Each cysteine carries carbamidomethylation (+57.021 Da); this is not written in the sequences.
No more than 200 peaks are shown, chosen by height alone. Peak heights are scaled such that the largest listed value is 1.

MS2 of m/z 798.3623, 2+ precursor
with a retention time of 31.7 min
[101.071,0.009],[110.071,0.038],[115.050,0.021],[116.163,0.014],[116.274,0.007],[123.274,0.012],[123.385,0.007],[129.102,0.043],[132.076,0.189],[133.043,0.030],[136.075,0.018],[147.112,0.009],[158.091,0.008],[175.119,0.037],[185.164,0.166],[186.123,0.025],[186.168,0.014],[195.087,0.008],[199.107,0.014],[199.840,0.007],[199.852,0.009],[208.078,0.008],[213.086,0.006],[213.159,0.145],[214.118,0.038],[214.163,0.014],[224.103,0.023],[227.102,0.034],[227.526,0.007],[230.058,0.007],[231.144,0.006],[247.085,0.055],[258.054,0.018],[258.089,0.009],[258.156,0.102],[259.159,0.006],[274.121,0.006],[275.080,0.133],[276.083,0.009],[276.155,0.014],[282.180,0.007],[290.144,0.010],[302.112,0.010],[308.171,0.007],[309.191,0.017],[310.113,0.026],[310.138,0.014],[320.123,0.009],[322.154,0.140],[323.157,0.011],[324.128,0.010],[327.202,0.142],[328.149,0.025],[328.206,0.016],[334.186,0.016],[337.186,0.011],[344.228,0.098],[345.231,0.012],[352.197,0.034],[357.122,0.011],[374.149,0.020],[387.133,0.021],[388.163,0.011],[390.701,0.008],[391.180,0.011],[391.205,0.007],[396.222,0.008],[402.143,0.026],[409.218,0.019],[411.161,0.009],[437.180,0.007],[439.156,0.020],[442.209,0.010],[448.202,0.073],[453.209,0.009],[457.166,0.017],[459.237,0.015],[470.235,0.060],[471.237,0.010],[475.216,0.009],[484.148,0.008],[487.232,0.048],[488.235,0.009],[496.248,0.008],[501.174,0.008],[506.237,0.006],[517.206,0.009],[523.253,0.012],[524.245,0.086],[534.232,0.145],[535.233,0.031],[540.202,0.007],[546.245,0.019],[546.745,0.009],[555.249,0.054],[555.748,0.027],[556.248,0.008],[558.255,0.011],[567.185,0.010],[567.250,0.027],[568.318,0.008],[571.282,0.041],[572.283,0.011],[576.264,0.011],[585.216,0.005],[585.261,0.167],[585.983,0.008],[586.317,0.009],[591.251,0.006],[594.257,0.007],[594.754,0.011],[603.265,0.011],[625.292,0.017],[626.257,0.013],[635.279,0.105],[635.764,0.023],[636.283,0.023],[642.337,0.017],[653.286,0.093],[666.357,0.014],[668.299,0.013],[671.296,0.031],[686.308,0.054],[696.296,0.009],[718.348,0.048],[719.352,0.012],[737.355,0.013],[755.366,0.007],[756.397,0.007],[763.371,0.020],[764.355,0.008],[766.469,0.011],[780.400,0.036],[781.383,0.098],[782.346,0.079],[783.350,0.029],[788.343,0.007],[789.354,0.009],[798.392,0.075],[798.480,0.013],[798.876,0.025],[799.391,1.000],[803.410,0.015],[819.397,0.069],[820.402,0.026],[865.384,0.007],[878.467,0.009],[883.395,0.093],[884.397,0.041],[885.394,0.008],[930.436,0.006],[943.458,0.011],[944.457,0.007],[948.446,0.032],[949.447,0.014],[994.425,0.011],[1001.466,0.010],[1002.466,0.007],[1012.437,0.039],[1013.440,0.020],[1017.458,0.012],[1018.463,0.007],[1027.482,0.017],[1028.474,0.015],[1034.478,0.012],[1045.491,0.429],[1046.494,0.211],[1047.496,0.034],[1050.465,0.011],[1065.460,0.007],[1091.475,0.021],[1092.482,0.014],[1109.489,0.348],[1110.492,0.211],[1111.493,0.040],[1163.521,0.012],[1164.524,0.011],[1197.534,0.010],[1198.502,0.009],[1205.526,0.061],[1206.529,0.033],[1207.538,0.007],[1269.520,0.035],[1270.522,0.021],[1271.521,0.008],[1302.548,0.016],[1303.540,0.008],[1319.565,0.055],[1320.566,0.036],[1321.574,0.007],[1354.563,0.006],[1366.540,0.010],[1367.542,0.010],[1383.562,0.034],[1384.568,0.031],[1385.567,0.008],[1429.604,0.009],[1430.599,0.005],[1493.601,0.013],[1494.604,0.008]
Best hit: LVNCPETFTPDM(ox)R
P(correct): 99%
Mass error: -1.2 ppm; Explained intensity: 51%; Cleavages seen: 11 of 12; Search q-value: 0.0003; Protein's organism: Homo sapiens; Order taken from the database: L1-V2
Fragment annotation: C(cam) immonium = 133.043 | y_1-NH3+ = 158.091 | y_1+ = 175.119 | a_2+ = 185.164 | a_2+ isotope = 186.168 | b_2+ = 213.159 | b_2+ isotope = 214.163 | y_2-CH4SO+ = 258.156 | y_2-CH4SO+ isotope = 259.159 | b_3-H2O+ = 309.191 | internal PET-H2O = 310.138 | y_2+ = 322.154 | y_2+ isotope = 323.157 | b_3+ = 327.202 | internal PET = 328.149 | b_3+ isotope = 328.206 | internal VNC = 374.149 | internal CPE = 387.133 | y_3+ = 437.180 | a_4+ = 459.237 | y_4-CH4SO+ = 470.235 | y_4-CH4SO+ isotope = 471.237 | internal PETF = 475.216 | b_4+ = 487.232 | b_4+ isotope = 488.235 | internal NCPE = 501.174 | y_4-NH3+ = 517.206 | y_9-CH4SO++ = 523.253 | y_4+ = 534.232 | y_4+ isotope = 535.233 | y_9-H2O++ = 546.245 | y_9-H2O++ isotope = 546.745 | y_9++ = 555.249 | y_9++ isotope = 555.748 | y_9++ 2nd isotope = 556.248 | y_5-CH4SO+ = 571.282 | y_5-CH4SO+ isotope = 572.283 | internal PETFT = 576.264 | y_10-H2O++ = 626.257 | y_5+ = 635.279 | y_5+ isotope = 636.283 | b_6-NH3+ = 696.296 | y_6-CH4SO+ = 718.348 | y_6-CH4SO+ isotope = 719.352 | y_6+ = 782.346 | y_6+ isotope = 783.350 | precursor-H2O++ = 789.354 | y_7-CH4SO+ = 819.397 | y_7-CH4SO+ isotope = 820.402 | y_7-H2O+ = 865.384 | y_7+ = 883.395 | y_7+ isotope = 884.397 | y_7+ 2nd isotope = 885.394 | y_8-H2O+ = 994.425 | y_8+ = 1012.437 | y_8+ isotope = 1013.440 | y_9-CH4SO+ = 1045.491 | y_9-CH4SO+ isotope = 1046.494 | y_9-CH4SO+ 2nd isotope = 1047.496 | y_9-H2O+ = 1091.475 | y_9-H2O+ isotope = 1092.482 | y_9+ = 1109.489 | y_9+ isotope = 1110.492 | y_9+ 2nd isotope = 1111.493 | y_10-CH4SO+ = 1205.526 | y_10-CH4SO+ isotope = 1206.529 | y_10-CH4SO+ 2nd isotope = 1207.538 | y_10+ = 1269.520 | y_10+ isotope = 1270.522 | y_10+ 2nd isotope = 1271.521 | y_11-CH4SO+ = 1319.565 | y_11-CH4SO+ isotope = 1320.566 | y_11-CH4SO+ 2nd isotope = 1321.574 | y_11-NH3+ = 1366.540 | y_11-NH3+ isotope = 1367.542 | y_11+ = 1383.562 | y_11+ isotope = 1384.568 | y_11+ 2nd isotope = 1385.567

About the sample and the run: Taxonomy: Homo sapiens. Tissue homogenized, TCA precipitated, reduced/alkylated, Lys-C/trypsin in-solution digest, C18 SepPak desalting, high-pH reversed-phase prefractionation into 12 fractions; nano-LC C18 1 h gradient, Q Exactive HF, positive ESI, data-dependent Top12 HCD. Proteins were subjected to digestion with trypsin. The data were collected using HCD fragmentation.